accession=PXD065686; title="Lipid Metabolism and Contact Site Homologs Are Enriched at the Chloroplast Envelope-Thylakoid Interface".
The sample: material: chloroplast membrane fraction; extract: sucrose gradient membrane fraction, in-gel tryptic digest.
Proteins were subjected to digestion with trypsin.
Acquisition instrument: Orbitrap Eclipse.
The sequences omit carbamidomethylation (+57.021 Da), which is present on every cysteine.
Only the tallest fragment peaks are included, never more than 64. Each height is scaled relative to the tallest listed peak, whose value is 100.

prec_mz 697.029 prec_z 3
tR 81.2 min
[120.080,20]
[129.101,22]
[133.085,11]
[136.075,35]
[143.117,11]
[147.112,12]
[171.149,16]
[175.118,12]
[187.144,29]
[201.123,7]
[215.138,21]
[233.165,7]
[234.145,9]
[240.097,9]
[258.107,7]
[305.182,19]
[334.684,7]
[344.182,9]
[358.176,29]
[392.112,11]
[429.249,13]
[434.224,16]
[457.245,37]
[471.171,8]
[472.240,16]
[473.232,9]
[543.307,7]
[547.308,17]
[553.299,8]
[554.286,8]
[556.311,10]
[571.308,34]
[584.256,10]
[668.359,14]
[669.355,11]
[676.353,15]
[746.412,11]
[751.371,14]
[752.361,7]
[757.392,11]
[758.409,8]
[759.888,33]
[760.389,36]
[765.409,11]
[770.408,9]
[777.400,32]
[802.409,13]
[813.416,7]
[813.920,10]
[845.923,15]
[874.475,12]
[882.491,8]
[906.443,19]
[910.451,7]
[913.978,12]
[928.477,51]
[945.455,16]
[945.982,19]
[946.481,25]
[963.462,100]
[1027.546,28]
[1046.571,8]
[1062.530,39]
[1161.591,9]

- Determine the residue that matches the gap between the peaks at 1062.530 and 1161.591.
  The spacing comes out at 99.061. That corresponds to valine (V), residue mass 99.068.

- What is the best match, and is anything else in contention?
  TLEQVPPYVVGETELEASK (confident, 99%)

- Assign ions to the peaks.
  129.101 [y1-H2O], 136.075 [Y immonium], 147.112 [y1], 187.144 [a2], 215.138 [b2], 234.145 [y2], 240.097 [EQ-H2O internal], 258.107 [EQ internal], 305.182 [y3], 344.182 [b3], 358.176 [PPY internal], 434.224 [y4], 457.245 [VPPY internal], 472.240 [b4], 473.232 [y9-H2O++], 547.308 [y5], 553.299 [b5-H2O], 554.286 [b5-NH3], 556.311 [PPYVV internal], 571.308 [b5], 668.359 [b6], 676.353 [y6], 751.371 [y14-NH3++], 759.888 [y14++], 760.389 [y14++ isotope], 765.409 [b7], 777.400 [y7], 906.443 [y8], 928.477 [b8], 945.455 [y9-H2O], 963.462 [y9], 1027.546 [b9], 1062.530 [y10], 1161.591 [y11]

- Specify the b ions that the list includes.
  b2, b3, b4, b5, b6, b7, b8 and b9.

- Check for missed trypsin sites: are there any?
  It has none.